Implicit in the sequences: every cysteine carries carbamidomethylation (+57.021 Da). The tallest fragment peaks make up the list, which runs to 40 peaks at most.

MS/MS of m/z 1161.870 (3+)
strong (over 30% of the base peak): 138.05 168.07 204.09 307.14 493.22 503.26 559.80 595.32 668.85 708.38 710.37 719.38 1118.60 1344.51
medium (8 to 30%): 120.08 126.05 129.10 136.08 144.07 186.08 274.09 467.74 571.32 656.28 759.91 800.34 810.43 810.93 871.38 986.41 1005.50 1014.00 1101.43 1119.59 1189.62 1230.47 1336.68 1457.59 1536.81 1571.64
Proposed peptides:
#1 VSIRDHPEALAFTVTM[+15.9949]QNLNEDDAGSYWCK (99%)
Modified residues: oxidation on M16 | Calculated monoisotopic mass: 3482.5871 Da | Bonds covered: 20 of 29 | Protein: CMRF35-like molecule 2 (CD300E, Q496F6) | Taxon: Homo sapiens | Precursor neutral mass: 3482.588 Da
Marked peaks: 307.14 -> y2; 493.22 -> y3; 656.28 -> y4; 800.34 -> y6; 871.38 -> y7; 986.41 -> y8; 1101.43 -> y9; 1230.47 -> y10; 1344.51 -> y11; 1457.59 -> y12; 1571.64 -> y13; 571.32 -> b5; 708.38 -> b6; 467.74 -> b8^2; 1005.50 -> b9; 503.26 -> b9^2; 1118.60 -> b10; 559.80 -> b10^2; 1189.62 -> b11; 595.32 -> b11^2; 1336.68 -> b12; 668.85 -> b12^2; 719.38 -> b13^2; 1536.81 -> b14; 1014.00 -> b18^2; 129.10 -> y1-H2O; 710.37 -> b13-H2O^2; 759.91 -> b14-H2O^2; 810.43 -> b15-H2O^2; 810.93 -> b15-NH3^2; 120.08 -> immonium F; 136.08 -> immonium Y

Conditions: Sample from Homo sapiens. Experimental condition: material: urine; clinical group: healthy; extract: protein fraction (ultrafiltration retentate, digested); fraction: fraction 7-9; method: LC-MS/MS, Q Exactive. Spectra were acquired by HCD fragmentation.